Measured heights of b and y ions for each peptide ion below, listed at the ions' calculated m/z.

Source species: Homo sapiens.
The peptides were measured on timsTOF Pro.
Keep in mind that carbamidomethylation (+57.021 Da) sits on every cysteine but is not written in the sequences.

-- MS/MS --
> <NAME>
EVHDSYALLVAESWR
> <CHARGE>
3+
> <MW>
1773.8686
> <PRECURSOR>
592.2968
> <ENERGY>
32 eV
m/z (Th)     Abundance    Ion
366.1772     190          b3
448.2303     231          y3
481.2041     199          b4
568.2361     237          b5
577.2729     507          y4
648.3100     999          y5
731.2995     399          b6
747.3784     372          y6
802.3366     196          b7
860.4625     325          y7
915.4207     155          b8
1028.5048    67           b9

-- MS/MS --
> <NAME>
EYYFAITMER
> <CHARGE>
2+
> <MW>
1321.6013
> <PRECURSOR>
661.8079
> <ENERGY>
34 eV
m/z (Th)     Abundance    Ion
293.1132     767          b2
435.2020     352          y3
536.2497     549          y4
649.3338     485          y5
674.2820     577          b5
720.3709     626          y6
867.4393     999          y7
1030.5027    506          y8

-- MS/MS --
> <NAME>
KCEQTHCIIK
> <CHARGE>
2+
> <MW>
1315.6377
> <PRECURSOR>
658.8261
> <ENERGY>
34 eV
m/z (Th)     Abundance    Ion
289.1329     460          b2
373.2809     386          y3
418.1755     666          b3
533.3116     513          y4
647.2817     353          b5
670.3705     899          y5
771.4182     60           y6
784.3406     513          b6
899.4767     480          y7
944.3713     999          b7
1028.5193    446          y8
1057.4553    326          b8
1170.5394    273          b9
1188.5500    260          y9

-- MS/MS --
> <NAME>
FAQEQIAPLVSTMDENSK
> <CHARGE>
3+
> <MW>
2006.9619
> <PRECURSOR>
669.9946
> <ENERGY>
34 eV
m/z (Th)     Abundance    Ion
234.1448     999          y2
348.1877     512          y3
476.2140     845          b4
477.2303     432          y4
592.2573     555          y5
604.2726     407          b5
610.7950     820          y11²⁺
717.3566     228          b6
723.2978     302          y6
788.3937     839          b7
824.3455     475          y7
911.3775     715          y8
998.5306     506          b9
1010.4459    296          y9
1097.5990    358          b10
1220.5828    228          y11

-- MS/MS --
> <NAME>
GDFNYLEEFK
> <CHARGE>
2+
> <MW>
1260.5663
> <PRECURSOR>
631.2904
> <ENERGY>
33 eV
m/z (Th)     Abundance    Ion
423.2238     407          y3
552.2664     625          y4
665.3505     999          y5
828.4138     419          y6
942.4567     374          y7
1089.5251    614          y8

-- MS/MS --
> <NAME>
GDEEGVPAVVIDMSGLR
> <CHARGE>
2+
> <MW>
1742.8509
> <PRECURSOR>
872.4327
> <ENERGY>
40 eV
m/z (Th)     Abundance    Ion
302.0983     258          b3
345.2245     212          y3
431.1409     58           b4
432.2565     166          y4
488.1623     390          b5
563.2970     95           y5
587.2308     506          b6
678.3239     76           y6
684.2835     175          b7
755.3206     92           b8
791.4080     238          y7
854.3890     94           b9
890.4764     224          y8
953.4575     79           b10
989.5448     19           y9
1060.5819    124          y10
1066.5415    72           b11
1157.6348    999          y11
1256.7031    148          y12
1313.7246    85           y13
1442.7672    72           y14

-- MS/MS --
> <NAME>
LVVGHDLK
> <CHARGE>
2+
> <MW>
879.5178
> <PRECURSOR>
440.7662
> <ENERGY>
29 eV
m/z (Th)     Abundance    Ion
375.2238     421          y3
512.2827     999          y4
569.3042     799          y5
668.3726     628          y6
767.4410     578          y7

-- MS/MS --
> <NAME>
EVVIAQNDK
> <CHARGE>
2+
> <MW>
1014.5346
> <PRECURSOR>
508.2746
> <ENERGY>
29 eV
m/z (Th)     Abundance    Ion
376.1827     520          y3
504.2412     218          y4
575.2784     981          y5
640.3665     148          b6
688.3624     559          y6
787.4308     999          y7
886.4993     183          y8

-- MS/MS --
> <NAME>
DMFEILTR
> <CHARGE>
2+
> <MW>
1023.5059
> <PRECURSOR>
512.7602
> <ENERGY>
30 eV
m/z (Th)     Abundance    Ion
389.2507     730          y3
394.1431     330          b3
502.3347     999          y4
523.1857     676          b4
631.3774     738          y5
778.4457     738          y6
909.4863     538          y7

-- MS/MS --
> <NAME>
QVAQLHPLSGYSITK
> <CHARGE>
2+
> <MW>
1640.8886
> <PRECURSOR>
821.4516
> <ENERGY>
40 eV
m/z (Th)     Abundance    Ion
299.1714     739          b3
427.2299     779          b4
611.3399     366          y5
677.3729     999          b6
755.3934     536          y7
868.4775     690          y8
965.5302     422          y9
974.5418     503          b9
1102.5891    666          y10